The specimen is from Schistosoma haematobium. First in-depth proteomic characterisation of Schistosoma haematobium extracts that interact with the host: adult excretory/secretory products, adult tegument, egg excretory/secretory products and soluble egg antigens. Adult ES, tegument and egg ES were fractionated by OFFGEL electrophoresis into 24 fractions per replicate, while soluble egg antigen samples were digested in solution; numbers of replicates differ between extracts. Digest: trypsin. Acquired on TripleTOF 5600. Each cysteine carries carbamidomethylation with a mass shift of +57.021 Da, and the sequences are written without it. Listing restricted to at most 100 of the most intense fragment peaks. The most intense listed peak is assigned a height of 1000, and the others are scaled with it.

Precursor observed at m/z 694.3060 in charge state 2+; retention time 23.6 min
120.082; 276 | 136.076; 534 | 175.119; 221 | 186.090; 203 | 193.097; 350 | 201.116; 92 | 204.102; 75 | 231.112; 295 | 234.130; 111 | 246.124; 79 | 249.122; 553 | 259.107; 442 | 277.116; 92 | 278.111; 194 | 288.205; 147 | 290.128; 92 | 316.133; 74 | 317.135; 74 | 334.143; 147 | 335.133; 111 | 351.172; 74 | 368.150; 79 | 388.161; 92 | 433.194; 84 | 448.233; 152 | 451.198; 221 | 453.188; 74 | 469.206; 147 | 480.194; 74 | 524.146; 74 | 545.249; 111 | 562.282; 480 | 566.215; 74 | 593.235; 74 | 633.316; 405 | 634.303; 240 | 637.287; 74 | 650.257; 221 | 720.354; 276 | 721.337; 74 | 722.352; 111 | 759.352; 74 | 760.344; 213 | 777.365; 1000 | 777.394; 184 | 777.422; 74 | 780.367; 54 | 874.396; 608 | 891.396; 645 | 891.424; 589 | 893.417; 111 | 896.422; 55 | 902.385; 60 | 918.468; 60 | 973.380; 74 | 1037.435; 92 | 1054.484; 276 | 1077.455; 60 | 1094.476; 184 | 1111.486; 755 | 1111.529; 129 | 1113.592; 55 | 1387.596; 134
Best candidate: EFGYNGSANCIR (0.99)
Formula: C58H86N18O20S | Theoretical neutral mass: 1386.5986 Da | Precursor error: -0.9 ppm | Share of listed intensity explained: 64% | Neutral mass: 1386.597 Da | Residues the ladder does not order: E1-F2
Fragment assignments: 175.119 -> y1; 288.205 -> y2; 448.233 -> y3; 562.282 -> y4; 633.316 -> y5; 720.354 -> y6; 777.365 -> y7; 891.424 -> y8; 1054.484 -> y9; 1111.486 -> y10; 277.116 -> b2; 334.143 -> b3; 545.249 -> y4-NH3; 759.352 -> y7-H2O; 760.344 -> y7-NH3; 874.396 -> y8-NH3; 1037.435 -> y9-NH3; 1094.476 -> y10-NH3; 259.107 -> b2-H2O; 316.133 -> b3-H2O; 593.235 -> b5-H2O; 650.257 -> b6-H2O; 249.122 -> a2; 186.090 -> internal AN; 120.082 -> imm. F; 136.076 -> imm. Y